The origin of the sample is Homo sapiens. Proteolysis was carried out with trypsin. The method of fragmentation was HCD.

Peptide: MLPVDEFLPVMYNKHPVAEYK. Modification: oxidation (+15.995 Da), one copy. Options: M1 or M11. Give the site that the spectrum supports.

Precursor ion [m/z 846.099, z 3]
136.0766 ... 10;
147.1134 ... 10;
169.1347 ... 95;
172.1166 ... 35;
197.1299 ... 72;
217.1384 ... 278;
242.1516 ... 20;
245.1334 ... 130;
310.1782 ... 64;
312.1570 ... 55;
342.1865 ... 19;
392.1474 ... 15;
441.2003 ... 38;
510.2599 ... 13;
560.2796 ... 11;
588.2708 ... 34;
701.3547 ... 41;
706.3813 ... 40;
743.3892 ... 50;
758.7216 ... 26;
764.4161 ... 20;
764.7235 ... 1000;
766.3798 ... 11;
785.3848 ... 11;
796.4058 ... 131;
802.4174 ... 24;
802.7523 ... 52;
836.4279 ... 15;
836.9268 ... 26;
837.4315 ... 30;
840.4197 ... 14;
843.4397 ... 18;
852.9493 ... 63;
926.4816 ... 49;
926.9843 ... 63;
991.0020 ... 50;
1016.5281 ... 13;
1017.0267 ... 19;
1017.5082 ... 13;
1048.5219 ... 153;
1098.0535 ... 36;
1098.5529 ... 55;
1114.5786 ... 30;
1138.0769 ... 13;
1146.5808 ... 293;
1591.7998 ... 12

The modification is on M11: MLPVDEFLPVM(+15.99)YNKHPVAEYK. Judged by y13++ at 796.4058, y17++ at 1048.5219 and y19++ at 1146.5808, the fit is to M11 and not to M1.

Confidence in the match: 99%
Assigned peaks:
764.7235  y19+++
1146.5808  y19++
217.1384  a2
1048.5219  y17++
796.4058  y13++
245.1334  b2
169.1347  PV-CO internal
197.1299  PV internal
310.1782  y2
852.9493  y14++
926.9843  y15++ 13C
1098.5529  y18++ 13C
312.1570  PVD internal
802.7523  y20+++ 13C
991.0020  y16++
926.4816  y15++
701.3547  PVDEFL internal
706.3813  y6
441.2003  PVDE internal
1098.0535  y18++
588.2708  PVDEF internal
1114.5786  y19-CH4SO++
802.4174  y20+++
342.1865  b3
843.4397  y7
392.1474  DEF internal
840.4197  precursor-NH3+++
510.2599  y4
1591.7998  y13
136.0766  imm. Y
147.1134  y1